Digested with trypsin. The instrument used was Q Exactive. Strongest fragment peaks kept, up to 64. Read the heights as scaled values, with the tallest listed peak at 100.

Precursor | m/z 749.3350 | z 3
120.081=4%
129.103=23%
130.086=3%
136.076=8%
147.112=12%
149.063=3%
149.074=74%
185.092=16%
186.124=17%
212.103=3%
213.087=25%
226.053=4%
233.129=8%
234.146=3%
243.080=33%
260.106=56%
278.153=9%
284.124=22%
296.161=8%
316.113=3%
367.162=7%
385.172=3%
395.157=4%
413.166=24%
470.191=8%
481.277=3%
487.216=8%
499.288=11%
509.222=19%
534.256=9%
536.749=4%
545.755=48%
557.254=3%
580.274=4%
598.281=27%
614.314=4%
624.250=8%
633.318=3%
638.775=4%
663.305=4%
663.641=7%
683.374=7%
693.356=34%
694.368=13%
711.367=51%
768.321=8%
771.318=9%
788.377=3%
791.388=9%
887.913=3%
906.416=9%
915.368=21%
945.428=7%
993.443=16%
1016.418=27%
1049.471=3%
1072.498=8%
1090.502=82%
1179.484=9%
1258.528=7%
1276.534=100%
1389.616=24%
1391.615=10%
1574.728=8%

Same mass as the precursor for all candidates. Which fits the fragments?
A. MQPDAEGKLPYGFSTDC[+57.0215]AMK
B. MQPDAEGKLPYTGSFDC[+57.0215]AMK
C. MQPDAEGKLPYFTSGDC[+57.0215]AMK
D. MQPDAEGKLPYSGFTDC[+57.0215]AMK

B, peptide MQPDAEGKLPYTGSFDC[+57.0215]AMK. The b and y ion matches total 14 for A, 16 for B, 14 for C and 14 for D.

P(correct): 0.99
Marked peaks: 120.081 is imm. F | 129.103 is y1-H2O+ | 130.086 is y1-NH3+ | 136.076 is imm. Y | 147.112 is y1+ | 243.080 is b2-NH3+ | 260.106 is b2+ | 278.153 is y2+ | 284.124 is int(PDA) | 316.113 is int(DAE) | 413.166 is int(PDAE) | 470.191 is int(PDAEG) | 509.222 is y4+ | 534.256 is b10++ | 598.281 is int(PDAEGK) | 624.250 is y5+ | 638.775 is y11++ | 771.318 is y6+ | 887.913 is y16++ | 915.368 is y8+ | 945.428 is y17++ | 1016.418 is y9+ | 1049.471 is y19-NH3++ | 1179.484 is y10+ | 1258.528 is y11-H2O+ | 1276.534 is y11+ | 1389.616 is y12+ | 1574.728 is y14+